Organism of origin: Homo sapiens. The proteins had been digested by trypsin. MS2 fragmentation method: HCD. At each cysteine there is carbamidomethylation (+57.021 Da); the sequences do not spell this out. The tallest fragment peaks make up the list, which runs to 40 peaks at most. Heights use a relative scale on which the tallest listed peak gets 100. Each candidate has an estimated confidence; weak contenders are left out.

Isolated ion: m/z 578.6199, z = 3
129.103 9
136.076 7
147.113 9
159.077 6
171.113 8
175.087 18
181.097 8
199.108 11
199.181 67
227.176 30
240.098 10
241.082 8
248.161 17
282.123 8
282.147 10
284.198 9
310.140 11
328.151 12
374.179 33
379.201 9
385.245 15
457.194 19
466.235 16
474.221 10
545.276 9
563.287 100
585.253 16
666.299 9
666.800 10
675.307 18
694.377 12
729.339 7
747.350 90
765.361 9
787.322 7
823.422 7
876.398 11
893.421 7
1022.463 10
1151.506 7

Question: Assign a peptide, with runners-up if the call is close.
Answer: LLGTPTEEQW(ox)PSMTK
Match probability: 0.99
Next best: none close

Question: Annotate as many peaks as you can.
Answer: y1+ (147.11); y2+ (248.16); y3+ (379.20); y4+ (466.24); y5+ (563.29); y5++ (282.15); y6+ (765.36); y7+ (893.42); y8+ (1022.46); y9+ (1151.51); y11++ (675.31); b2+ (227.18); b3+ (284.20); b4+ (385.25); y1-H2O+ (129.10); y3-H2O++ (181.10); y5-H2O+ (545.28); y6-H2O+ (747.35); y6-H2O++ (374.18); y7-NH3+ (876.40); y11-H2O++ (666.30); y11-NH3++ (666.80); b7-H2O+ (694.38); b8-H2O+ (823.42); a2+ (199.18); internal GT (159.08); internal LG (171.11); internal TP (199.11); internal PTE-H2O (310.14); internal PTE (328.15); internal PTEE (457.19); internal PTEEQ (585.25); internal PTEEQW(ox) (787.32)